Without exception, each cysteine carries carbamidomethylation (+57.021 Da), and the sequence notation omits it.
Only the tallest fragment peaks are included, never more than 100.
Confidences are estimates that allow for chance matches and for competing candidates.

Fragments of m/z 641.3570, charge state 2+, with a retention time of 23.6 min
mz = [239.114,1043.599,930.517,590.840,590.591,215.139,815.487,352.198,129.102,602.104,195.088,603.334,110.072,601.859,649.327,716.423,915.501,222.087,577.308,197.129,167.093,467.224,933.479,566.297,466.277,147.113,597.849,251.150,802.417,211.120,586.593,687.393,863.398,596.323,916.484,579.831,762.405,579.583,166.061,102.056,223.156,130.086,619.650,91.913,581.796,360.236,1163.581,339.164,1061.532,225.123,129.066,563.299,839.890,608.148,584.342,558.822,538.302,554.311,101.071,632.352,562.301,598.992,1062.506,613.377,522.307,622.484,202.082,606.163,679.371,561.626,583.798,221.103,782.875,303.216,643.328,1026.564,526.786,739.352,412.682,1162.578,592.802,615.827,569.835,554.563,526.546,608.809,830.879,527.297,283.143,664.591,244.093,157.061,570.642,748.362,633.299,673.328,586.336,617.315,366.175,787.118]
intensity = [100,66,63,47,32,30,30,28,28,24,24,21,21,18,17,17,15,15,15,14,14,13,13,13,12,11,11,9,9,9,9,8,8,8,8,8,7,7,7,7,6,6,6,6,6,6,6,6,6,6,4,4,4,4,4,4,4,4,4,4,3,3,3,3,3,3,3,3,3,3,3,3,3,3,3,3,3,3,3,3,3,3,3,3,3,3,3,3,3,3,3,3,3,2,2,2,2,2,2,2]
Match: THIDVIHYRK
Assignment confidence: confident, 99%
Chemical formula: C58H92N18O15
Monoisotopic mass: 1280.6990 Da
Cleavages seen: 9 of 9
Source protein: DNA replication licensing factor MCM4 (MCM4, P33991)
Residues: 414-423
Species: Homo sapiens
Measured neutral mass: 1280.699 Da
Peak identities:
* 147.113 = y1
* 303.216 = y2
* 466.277 = y3
* 603.334 = y4
* 716.423 = y5
* 815.487 = y6
* 930.517 = y7
* 1043.599 = y8
* 522.307 = y8^2
* 590.840 = y9^2
* 239.114 = b2
* 352.198 = b3
* 467.224 = b4
* 566.297 = b5
* 679.371 = b6
* 129.102 = y1-H2O
* 130.086 = y1-NH3
* 1026.564 = y8-NH3
* 221.103 = b2-H2O
* 211.120 = a2
* 538.302 = a5
* 632.352 = prec-H2O^2
* 223.156 = int(HI-CO)
* 251.150 = int(HI)
* 366.175 = int(HID)
* 110.072 = immonium H
Likely also present: EINSDQATQGNISSDRGK, charge 3, m/z 640.64; its peaks: y3 360.236, y6 649.327, y9 933.479, y10 1061.532, y11 1162.578

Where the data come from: In terms of species, the sample is from Homo sapiens. Sample details: strain: U2OS; treatment: untreated; time: 0 h; extract: His10-SUMO-2 conjugate purification (denaturing). The peptides result from digestion with trypsin. Fragmentation by HCD.